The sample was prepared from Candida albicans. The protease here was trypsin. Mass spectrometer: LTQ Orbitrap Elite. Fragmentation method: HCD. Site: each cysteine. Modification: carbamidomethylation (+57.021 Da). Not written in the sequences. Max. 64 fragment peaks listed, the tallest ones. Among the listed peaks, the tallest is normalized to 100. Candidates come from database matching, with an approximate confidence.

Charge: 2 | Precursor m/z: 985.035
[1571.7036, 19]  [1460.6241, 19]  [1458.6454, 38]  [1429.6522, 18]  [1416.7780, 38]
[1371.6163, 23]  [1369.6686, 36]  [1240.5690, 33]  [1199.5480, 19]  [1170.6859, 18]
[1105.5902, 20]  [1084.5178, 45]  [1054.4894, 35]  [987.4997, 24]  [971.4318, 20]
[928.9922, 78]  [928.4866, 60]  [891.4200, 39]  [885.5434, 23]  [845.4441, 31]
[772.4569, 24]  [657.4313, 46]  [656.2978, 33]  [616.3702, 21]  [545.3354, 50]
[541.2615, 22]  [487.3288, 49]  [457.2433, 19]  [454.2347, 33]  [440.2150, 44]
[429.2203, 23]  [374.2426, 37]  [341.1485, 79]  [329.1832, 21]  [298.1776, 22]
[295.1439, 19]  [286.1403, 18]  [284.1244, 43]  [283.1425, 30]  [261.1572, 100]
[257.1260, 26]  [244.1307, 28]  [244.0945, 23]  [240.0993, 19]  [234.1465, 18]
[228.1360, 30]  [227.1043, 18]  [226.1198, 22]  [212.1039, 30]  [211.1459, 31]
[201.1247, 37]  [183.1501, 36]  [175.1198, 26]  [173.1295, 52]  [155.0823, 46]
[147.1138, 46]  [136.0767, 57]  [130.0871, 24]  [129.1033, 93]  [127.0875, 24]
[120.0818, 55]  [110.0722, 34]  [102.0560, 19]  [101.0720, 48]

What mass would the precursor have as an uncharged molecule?
From (m/z − 1.00728) × 2 we get 1968.055 Da.

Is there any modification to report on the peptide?
None.

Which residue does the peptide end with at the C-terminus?
K (lysine).

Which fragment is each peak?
{"imm E": 102.0560, "y1-H2O": 129.1033, "y1-NH3": 130.0871, "y1": 147.1138, "a2": 183.1501, "b2": 211.1459, "int. PGG": 212.1039, "int. GGE": 244.0945, "y2-NH3": 244.1307, "y2": 261.1572, "int. GEV": 286.1403, "int. PGGE": 341.1485, "y3": 374.2426, "int. PGGEV": 440.2150, "b5": 454.2347, "y4": 487.3288, "int. PGGEVT": 541.2615, "y6": 657.4313, "y7": 772.4569, "y8": 885.5434, "y18^2": 928.4866, "y18^2 isotope": 928.9922, "b11": 1084.5178, "b14": 1369.6686, "y13": 1416.7780}

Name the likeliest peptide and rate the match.
IPGGEVTDSEVLDGILLNK
Conf.: 99%